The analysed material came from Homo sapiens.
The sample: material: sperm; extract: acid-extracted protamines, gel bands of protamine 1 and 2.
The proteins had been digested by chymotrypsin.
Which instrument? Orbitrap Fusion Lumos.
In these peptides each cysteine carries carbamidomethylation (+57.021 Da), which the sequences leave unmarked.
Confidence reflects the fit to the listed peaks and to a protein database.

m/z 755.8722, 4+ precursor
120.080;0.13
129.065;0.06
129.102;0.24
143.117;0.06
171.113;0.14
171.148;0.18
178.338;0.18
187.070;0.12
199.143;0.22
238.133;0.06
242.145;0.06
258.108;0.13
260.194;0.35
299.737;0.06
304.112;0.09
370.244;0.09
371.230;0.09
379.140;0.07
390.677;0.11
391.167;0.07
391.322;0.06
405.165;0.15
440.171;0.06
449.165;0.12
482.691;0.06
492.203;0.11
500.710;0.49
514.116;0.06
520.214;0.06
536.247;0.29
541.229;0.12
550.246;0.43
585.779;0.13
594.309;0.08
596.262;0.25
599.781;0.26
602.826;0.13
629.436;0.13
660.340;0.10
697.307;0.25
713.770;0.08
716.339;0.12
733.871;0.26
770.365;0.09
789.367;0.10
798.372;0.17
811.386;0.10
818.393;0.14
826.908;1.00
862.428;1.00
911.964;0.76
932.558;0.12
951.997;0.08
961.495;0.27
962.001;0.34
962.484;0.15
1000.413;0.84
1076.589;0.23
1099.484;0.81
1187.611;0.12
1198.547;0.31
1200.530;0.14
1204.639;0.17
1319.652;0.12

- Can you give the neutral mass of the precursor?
  3019.460 Da; that is (m/z − 1.00728) times 4.

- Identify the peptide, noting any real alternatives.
  AAHCGVTTSDVVVAGEFDQGSSSEKIQKL
Probability: 0.99

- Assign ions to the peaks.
  y2 at 260.19, y5 at 629.44, y8 at 932.56, y10 at 1076.59, y11 at 1204.64, y11^2 at 602.83, y12^2 at 660.34, y13^2 at 733.87, y15^2 at 826.91, y16^2 at 862.43, y17^2 at 911.96, y18^2 at 961.50, b4 at 440.17, b6 at 596.26, b7 at 697.31, b10 at 1000.41, b10^2 at 500.71, b11 at 1099.48, b11^2 at 550.25, b12 at 1198.55, b12^2 at 599.78, y3-H2O at 370.24, y3-NH3 at 371.23, y11-NH3 at 1187.61, y11-NH3^2 at 594.31, y15-NH3^2 at 818.39, b8-H2O^2 at 390.68, int AG at 129.07, int VA-CO at 143.12, int VA at 171.11, int VV-CO at 171.15, int GE at 187.07, int VV at 199.14, int AGE at 258.11, int TSD at 304.11, int GEFD at 449.17, imm F at 120.08, y18^2 isotope at 962.00

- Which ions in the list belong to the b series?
  b4, b6, b7, b10, b11 and b12.

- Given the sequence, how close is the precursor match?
  The calculated m/z comes out at 755.8712, for an error of +1.3 ppm.